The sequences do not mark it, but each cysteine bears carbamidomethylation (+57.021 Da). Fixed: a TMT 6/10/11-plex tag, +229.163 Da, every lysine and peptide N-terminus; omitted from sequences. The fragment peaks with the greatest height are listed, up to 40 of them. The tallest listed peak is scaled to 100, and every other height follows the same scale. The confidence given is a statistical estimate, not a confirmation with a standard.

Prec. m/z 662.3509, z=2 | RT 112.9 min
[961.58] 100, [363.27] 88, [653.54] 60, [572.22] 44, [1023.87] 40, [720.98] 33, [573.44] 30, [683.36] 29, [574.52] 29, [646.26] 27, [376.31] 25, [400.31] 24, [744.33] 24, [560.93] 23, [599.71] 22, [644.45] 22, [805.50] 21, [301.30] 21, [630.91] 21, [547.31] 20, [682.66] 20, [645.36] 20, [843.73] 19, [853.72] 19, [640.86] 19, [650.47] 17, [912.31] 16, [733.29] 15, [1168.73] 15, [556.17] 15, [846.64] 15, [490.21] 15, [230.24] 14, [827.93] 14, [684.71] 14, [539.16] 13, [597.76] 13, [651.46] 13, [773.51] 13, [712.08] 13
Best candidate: AVFDAIDGMR (0.98)
Modified residues: only the fixed ones
Chemical formula: C55[13C]4H95N14[15N]O17S
Calculated monoisotopic mass: 1322.6856 Da
Precursor mass error: +1.3 ppm
Share of listed intensity explained: 34%
Cleavages seen: 5 of 9
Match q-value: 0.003
From protein: Splicing factor 3B subunit 1 (PAPYR_8984, A0ABQ8UEZ7)
Protein's organism: Paratrimastix pyriformis
Termini: one end was not made by the enzyme
Residues whose order the peaks leave open: D4-I6, G8-R10
Annotation: 301.30 b1, 363.27 y3, 400.31 b2, 547.31 b3, 644.45 b4-H2O, 653.54 parent-H2O²⁺, 846.64 b6, 961.58 b7

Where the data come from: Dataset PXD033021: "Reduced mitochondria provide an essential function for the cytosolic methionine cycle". This one is from Paratrimastix pyriformis. Experimental condition: material: cells; tmt channels: differential centrifugation subcellular fractions (LOPIT). Digested with trypsin. Fragmentation: CID; instrument: Orbitrap Fusion. Fragment tolerance: 0.5 m/z.